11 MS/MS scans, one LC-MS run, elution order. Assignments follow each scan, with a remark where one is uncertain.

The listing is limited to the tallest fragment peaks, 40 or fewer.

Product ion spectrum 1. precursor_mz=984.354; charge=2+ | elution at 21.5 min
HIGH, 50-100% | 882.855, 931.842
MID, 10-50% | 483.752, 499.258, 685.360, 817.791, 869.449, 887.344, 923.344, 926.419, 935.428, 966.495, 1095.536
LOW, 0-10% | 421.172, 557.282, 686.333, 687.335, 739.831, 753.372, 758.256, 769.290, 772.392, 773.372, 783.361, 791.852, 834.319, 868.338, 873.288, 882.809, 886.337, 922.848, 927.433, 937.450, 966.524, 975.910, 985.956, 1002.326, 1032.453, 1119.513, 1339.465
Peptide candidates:
* VEAKEESEES[Phospho]DEDMGFG (45%)
* VEAKEES[Phospho]EESDEDMGFG (15%)
Too few site-determining ions to place the modification firmly.
Annotation, taking the likeliest candidate: 557.282: b5, 686.333: b6, 773.372: b7

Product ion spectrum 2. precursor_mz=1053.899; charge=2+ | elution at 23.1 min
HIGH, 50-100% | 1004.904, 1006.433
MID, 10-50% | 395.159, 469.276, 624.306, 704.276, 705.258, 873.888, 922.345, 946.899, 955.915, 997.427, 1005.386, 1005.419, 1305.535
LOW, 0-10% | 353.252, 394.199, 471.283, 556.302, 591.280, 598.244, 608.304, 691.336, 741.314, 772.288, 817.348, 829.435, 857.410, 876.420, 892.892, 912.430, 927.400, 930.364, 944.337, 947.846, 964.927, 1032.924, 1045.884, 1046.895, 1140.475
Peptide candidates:
* RAS[Phospho]PPDPSPS[Phospho]PS[Phospho]AASASER (20%)
* RAS[Phospho]PPDPS[Phospho]PS[Phospho]PSAASASER (15%)
* RAS[Phospho]PPDPS[Phospho]PSPS[Phospho]AASASER (10%)
Too few site-determining ions to place the modification firmly.
Annotation, taking the likeliest candidate: 691.336: y7, 704.276: b6, 857.410: y9-H3PO4, 1305.535: y13-H3PO4, 1004.904: precursor-H3PO4++, 591.280: internal PPDPSP

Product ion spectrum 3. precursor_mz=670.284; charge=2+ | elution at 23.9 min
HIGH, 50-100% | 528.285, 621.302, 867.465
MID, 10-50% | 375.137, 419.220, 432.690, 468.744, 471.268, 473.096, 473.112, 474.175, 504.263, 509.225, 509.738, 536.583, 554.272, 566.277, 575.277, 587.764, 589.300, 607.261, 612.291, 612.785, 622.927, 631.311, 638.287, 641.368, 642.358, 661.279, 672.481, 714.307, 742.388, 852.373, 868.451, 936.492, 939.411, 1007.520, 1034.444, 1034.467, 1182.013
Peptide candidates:
* M[Oxidation]SAS[Phospho]PELGPAQR (99%)
Annotation: 471.268: y4, 528.285: y5, 641.368: y6, 867.465: y8, 1034.467: y9, 473.112: b4, 936.492: y9-H3PO4, 468.744: y9-H3PO4++, 509.225: y9-NH3++, 1007.520: y10-H3PO4, 504.263: y10-H3PO4++, 587.764: y11-H2O++, 375.137: b4-H3PO4, 714.307: b7-H3PO4, 939.411: b10-H3PO4, 621.302: precursor-H3PO4++, 638.287: precursor-CH4SO++, 661.279: precursor-H2O++

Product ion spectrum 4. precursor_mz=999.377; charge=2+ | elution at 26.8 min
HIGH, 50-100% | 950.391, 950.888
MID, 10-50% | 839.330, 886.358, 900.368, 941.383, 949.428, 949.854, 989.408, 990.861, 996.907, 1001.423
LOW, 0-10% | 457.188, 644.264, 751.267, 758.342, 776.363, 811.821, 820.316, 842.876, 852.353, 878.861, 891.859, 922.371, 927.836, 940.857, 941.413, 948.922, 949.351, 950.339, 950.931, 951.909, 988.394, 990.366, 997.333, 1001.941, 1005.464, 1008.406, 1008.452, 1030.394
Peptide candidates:
* AGSSEFDS[Phospho]EHNLTSNEGH (30%)
* AGSS[Phospho]EFDSEHNLTSNEGH (15%)
* AGS[Phospho]SEFDSEHNLTSNEGH (10%)
Too few site-determining ions to place the modification firmly.
Annotation, taking the likeliest candidate: 644.264: y6, 1008.452: y9, 886.358: y16-H3PO4++, 950.391: precursor-H3PO4++, 990.366: precursor-H2O++, 990.861: precursor-NH3++, 950.888: precursor-H3PO4++ M+1

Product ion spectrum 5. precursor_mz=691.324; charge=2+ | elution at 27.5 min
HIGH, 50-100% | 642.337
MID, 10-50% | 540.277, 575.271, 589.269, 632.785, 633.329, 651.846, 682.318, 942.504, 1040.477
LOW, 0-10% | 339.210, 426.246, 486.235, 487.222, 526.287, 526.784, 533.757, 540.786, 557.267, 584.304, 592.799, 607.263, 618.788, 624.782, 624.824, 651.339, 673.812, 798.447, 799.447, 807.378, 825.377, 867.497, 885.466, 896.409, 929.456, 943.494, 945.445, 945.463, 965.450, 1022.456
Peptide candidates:
* RLS[Phospho]STSLASGHSV (90%)
* RLSS[Phospho]TSLASGHSV (5%)
Too few site-determining ions to place the modification firmly.
Annotation, taking the likeliest candidate: 486.235: y5, 557.267: y6, 945.463: y10, 825.377: b7, 896.409: b8, 1040.477: b10, 589.269: b11++, 632.785: b12++, 339.210: b3-H3PO4, 426.246: b4-H3PO4, 607.263: b5-H2O, 807.378: b7-H2O, 798.447: b8-H3PO4, 885.466: b9-H3PO4, 965.450: b9-H2O, 942.504: b10-H3PO4, 1022.456: b10-H2O, 540.277: b11-H3PO4++, 642.337: precursor-H3PO4++, 682.318: precursor-H2O++

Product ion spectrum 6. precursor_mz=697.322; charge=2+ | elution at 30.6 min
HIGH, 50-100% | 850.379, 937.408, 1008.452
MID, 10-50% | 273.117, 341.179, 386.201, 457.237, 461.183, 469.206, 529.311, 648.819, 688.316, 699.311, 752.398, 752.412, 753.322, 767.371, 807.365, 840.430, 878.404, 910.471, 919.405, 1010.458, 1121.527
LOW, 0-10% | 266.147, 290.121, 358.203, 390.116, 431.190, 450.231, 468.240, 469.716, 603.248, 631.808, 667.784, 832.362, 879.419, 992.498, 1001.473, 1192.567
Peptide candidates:
* SNAIASPGS[Phospho]PSLGR (95%)
Annotation: 529.311: y5, 753.322: y7, 850.379: y8, 937.408: y9, 469.206: y9++, 1008.452: y10, 1121.527: y11, 1192.567: y12, 273.117: b3, 386.201: b4, 457.237: b5, 752.398: y8-H3PO4, 832.362: y8-H2O, 919.405: y9-H2O, 910.471: y10-H3PO4, 767.371: b9-H3PO4, 358.203: a4, 688.316: precursor-H2O++

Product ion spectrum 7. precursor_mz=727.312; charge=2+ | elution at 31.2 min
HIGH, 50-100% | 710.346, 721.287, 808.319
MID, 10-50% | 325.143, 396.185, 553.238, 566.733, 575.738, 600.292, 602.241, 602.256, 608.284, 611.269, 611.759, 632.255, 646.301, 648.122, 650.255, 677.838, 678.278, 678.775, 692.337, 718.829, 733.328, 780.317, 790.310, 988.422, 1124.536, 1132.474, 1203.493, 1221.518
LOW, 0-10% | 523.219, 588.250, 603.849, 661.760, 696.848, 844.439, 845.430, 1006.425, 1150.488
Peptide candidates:
* LPSGS[Phospho]GAASPTGSAVD (55%)
* LPS[Phospho]GSGAASPTGSAVD (30%)
Too few site-determining ions to place the modification firmly.
Annotation, taking the likeliest candidate: 646.301: y7, 733.328: y8, 650.255: b7, 721.287: b8, 808.319: b9, 1006.425: b11, 1150.488: b13, 1221.518: b14, 632.255: b7-H2O, 710.346: b9-H3PO4, 790.310: b9-H2O, 988.422: b11-H2O, 1132.474: b13-H2O, 1203.493: b14-H2O

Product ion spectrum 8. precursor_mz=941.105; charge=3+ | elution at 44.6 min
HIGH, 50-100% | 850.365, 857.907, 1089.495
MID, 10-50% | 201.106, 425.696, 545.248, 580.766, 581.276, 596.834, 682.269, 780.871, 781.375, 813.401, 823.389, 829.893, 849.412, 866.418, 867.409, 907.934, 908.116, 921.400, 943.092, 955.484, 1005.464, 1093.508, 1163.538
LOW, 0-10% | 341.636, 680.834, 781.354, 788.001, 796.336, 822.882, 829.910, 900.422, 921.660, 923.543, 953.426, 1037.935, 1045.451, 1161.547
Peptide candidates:
* PISADQM[Oxidation]FVSAPVNSTAPAAPAPSSS[Phospho]PK (60%)
* PISADQM[Oxidation]FVSAPVNSTAPAAPAPSS[Phospho]SPK (15%)
* PISADQM[Oxidation]FVSAPVNSTAPAAPAPS[Phospho]SSPK (10%)
Too few site-determining ions to place the modification firmly.
Annotation, taking the likeliest candidate: 682.269: y6, 341.636: y6++, 850.365: y8, 425.696: y8++, 921.400: y9, 1089.495: y11, 545.248: y11++, 580.766: y12++, 781.375: y16++, 829.893: y17++, 1005.464: b9, 1163.538: b11, 900.422: y19-NH3++

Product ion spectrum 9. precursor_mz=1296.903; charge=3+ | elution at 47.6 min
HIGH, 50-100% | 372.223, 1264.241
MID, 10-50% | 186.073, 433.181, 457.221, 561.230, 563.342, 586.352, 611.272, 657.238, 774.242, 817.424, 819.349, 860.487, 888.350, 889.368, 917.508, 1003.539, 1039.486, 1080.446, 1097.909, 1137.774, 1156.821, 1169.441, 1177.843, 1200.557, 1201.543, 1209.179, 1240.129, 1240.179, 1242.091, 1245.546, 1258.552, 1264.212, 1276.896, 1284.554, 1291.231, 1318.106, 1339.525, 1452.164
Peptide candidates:
* AVGMPS[Phospho]PVS[Phospho]PKLS[Phospho]PGNSGNYSSGASSASASGSSVTIPQK (10%)
* AVGMPS[Phospho]PVS[Phospho]PKLSPGNSGNYSSGASSAS[Phospho]ASGSSVTIPQK (10%)
* AVGMPS[Phospho]PVSPKLS[Phospho]PGNSGNYSSGASS[Phospho]ASASGSSVTIPQK (5%)
* AVGMPS[Phospho]PVS[Phospho]PKLSPGNSGNYSSGASS[Phospho]ASASGSSVTIPQK (5%)
Too few site-determining ions to place the modification firmly.
Annotation, taking the likeliest candidate: 372.223: y3, 586.352: y5, 1003.539: y10, 1452.164: y30++, 819.349: b8, 1169.441: b22-NH3++, 1264.241: precursor-H3PO4+++, 1291.231: precursor-NH3+++

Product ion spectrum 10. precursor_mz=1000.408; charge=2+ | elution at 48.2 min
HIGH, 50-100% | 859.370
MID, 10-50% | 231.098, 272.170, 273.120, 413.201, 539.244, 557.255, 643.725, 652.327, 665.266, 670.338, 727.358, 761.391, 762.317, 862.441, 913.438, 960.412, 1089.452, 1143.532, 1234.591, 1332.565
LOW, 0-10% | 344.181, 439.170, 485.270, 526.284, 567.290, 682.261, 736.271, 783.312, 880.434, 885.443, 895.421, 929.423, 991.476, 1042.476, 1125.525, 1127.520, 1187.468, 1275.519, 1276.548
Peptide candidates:
* EEGSLSDTEADAVS[Phospho]GQLPD (30%)
* EEGSLS[Phospho]DTEADAVSGQLPD (15%)
* EEGS[Phospho]LSDTEADAVSGQLPD (10%)
Too few site-determining ions to place the modification firmly.
Annotation, taking the likeliest candidate: 231.098: y2, 344.181: y3, 1187.468: b12-H2O

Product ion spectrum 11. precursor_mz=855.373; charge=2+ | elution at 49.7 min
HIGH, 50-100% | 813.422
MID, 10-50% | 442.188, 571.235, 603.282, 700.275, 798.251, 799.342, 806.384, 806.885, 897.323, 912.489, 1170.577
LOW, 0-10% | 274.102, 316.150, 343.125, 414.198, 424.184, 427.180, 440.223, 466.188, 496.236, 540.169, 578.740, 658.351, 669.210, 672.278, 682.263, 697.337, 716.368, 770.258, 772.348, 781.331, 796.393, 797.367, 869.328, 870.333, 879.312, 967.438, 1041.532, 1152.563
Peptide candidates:
* SGES[Phospho]VEEVPLYGNLH (90%)
* S[Phospho]GESVEEVPLYGNLH (10%)
Too few site-determining ions to place the modification firmly.
Annotation, taking the likeliest candidate: 440.223: y4, 603.282: y5, 716.368: y6, 813.422: y7, 912.489: y8, 1041.532: y9, 1170.577: y10, 274.102: b3, 540.169: b5, 669.210: b6, 798.251: b7, 897.323: b8, 796.393: y7-NH3, 1152.563: y10-H2O, 343.125: b4-H3PO4, 442.188: b5-H3PO4, 571.235: b6-H3PO4, 700.275: b7-H3PO4, 799.342: b8-H3PO4, 879.312: b8-H2O, 770.258: a7, 869.328: a8, 806.384: precursor-H3PO4++, 658.351: internal PLYGNL, 806.885: precursor-H3PO4++ M+1, 870.333: a8 M+1

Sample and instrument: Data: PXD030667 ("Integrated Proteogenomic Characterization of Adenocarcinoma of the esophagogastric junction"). Taxon: Homo sapiens. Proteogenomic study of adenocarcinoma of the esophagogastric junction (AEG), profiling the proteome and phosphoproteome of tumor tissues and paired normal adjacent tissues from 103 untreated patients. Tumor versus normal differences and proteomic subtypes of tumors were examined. Digestion was done with trypsin. Instrument for these spectra: autoflex.